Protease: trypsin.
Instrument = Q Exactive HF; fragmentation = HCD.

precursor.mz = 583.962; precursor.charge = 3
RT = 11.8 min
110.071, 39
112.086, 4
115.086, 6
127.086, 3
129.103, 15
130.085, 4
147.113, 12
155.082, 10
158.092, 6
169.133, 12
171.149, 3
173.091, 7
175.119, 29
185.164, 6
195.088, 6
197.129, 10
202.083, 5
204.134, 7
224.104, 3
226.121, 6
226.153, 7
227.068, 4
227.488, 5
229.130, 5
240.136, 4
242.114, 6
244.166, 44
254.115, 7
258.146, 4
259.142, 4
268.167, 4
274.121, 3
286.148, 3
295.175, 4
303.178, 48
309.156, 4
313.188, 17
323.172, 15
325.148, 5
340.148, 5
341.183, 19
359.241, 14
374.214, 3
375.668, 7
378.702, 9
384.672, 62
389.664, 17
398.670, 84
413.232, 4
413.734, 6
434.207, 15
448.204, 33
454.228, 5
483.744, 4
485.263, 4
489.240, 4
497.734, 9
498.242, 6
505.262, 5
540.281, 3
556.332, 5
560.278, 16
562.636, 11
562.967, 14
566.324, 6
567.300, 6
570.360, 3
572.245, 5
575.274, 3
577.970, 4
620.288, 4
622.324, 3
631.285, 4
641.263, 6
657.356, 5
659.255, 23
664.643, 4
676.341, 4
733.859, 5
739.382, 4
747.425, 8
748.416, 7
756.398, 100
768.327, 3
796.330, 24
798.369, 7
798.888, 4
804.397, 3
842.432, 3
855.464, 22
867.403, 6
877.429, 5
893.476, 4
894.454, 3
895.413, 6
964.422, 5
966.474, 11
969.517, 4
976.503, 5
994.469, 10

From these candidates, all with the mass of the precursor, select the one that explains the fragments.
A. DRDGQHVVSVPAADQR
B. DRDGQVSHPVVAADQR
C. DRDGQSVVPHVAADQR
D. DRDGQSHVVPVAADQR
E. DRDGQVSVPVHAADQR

The peptide is DRDGQSHVVPVAADQR (D). Matched b and y ion counts: 10 for A, 9 for B, 6 for C, 13 for D and 7 for E.

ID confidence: confident, 99%
Matched peaks:
110.071,immonium H
112.086,immonium R-NH3
158.092,y1-NH3+
169.133,internal VP-CO
175.119,y1+
197.129,internal VP
268.167,internal PVA
286.148,y2-NH3+
303.178,y2+
378.702,y7++
389.664,b7-H2O++
398.670,b7++
448.204,b8++
454.228,internal PVAAD
489.240,y4+
497.734,b9++
560.278,y5+
572.245,b5+
641.263,b6-H2O+
756.398,y7+
796.330,b7+
855.464,y8+
966.474,a9+
994.469,b9+